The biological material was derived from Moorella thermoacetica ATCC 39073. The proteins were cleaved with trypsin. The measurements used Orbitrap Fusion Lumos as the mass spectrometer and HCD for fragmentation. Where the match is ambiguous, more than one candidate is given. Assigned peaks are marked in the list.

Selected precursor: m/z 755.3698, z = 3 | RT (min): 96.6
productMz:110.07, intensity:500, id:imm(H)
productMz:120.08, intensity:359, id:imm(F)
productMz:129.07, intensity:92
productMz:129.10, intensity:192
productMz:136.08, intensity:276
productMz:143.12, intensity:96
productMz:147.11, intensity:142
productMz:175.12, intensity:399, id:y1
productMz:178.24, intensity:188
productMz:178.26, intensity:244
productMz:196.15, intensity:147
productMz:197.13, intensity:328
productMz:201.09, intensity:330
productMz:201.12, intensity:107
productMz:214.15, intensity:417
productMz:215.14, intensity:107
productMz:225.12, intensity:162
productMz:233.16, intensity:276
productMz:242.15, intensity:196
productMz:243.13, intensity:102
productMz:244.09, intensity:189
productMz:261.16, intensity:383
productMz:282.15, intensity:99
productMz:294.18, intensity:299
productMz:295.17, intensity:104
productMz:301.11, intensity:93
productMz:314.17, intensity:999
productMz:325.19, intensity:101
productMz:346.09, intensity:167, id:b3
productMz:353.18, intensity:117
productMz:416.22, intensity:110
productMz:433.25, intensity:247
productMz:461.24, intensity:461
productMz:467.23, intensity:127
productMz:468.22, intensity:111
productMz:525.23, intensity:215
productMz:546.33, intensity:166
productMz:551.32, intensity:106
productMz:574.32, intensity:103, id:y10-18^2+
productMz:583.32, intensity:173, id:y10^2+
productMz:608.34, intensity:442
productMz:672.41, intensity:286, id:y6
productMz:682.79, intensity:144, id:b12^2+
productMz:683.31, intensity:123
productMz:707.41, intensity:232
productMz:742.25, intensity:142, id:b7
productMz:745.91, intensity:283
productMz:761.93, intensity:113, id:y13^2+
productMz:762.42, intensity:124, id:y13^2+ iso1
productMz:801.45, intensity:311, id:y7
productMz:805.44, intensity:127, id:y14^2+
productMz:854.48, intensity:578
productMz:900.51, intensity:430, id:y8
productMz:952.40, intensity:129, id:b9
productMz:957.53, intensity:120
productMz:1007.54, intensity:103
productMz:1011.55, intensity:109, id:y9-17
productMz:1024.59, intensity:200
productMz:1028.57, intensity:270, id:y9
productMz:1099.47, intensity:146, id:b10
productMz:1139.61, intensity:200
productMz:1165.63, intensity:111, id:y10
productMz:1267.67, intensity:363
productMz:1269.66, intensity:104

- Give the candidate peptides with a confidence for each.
  DDDATHSPLFHQVEGLLVDR
Est. probability: 99%

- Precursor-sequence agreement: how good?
  The error is +0.3 ppm, given a calculated m/z of 755.3696.

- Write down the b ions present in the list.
  b3, b7, b9, b10 and b12.

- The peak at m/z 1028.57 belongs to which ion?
  That's y9 at m/z 1028.57, in other words the last 9 residues (QVEGLLVDR), charge 1+.